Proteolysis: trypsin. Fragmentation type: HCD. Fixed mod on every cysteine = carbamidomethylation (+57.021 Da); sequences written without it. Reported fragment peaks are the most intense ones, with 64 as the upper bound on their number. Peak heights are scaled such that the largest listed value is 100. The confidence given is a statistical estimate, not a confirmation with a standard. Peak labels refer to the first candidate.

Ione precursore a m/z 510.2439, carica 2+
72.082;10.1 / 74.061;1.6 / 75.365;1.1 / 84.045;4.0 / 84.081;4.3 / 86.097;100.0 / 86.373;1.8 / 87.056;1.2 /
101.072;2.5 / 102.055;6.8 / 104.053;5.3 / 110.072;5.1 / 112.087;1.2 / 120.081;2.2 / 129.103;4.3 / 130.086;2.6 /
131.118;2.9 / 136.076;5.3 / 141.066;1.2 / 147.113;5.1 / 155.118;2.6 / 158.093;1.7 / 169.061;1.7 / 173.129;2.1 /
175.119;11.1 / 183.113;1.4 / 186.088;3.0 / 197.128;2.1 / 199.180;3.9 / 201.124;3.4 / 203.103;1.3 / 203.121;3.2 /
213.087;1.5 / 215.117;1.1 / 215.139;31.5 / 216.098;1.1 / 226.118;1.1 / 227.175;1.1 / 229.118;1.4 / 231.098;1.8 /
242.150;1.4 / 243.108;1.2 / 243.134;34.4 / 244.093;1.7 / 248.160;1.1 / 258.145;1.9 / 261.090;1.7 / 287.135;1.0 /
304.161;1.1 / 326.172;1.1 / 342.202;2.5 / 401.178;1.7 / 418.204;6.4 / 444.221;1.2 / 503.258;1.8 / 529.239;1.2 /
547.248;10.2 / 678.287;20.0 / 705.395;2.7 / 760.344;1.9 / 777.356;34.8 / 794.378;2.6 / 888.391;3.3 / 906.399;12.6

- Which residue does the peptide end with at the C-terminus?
  Residue: arginine (R).

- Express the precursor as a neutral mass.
  The expression (m/z − 1.00728) × 2 evaluates to 1018.473 Da.

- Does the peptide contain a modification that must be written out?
  No reportable modification.

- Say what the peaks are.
  y1 +R 175.12
y2 +E 304.16
y3 +N 418.20
y4 +E 547.25
y5 +M 678.29
y6 +V 777.36
y7 +E 906.40
b2 +IE 243.13
b3 +V 342.20
y1-NH3 158.09
y2-NH3 287.14
y3-NH3 401.18
y4-H2O 529.24
y7-H2O 888.39
a2 215.14
int EV-CO 201.12
int EN-CO 216.10
int EV 229.12
int EN 244.09
int ME 261.09
V immonium 72.08
E-H2O immonium 84.05
L/I immonium 86.10
N immonium 87.06
E immonium 102.06
M immonium 104.05
R-NH3 immonium 112.09

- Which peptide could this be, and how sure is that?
  #1 IEVMENER (high, 99%)

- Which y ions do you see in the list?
  y1, y2, y3, y4, y5, y6 and y7.

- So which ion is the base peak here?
  At m/z 86.097 the ion is L/I immonium, which denotes the immonium ion of leucine or isoleucine.

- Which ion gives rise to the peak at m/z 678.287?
  Peak at m/z 678.287, assigned y5: the last 5 residues (MENER), charge 1+.

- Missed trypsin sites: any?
  No site was missed.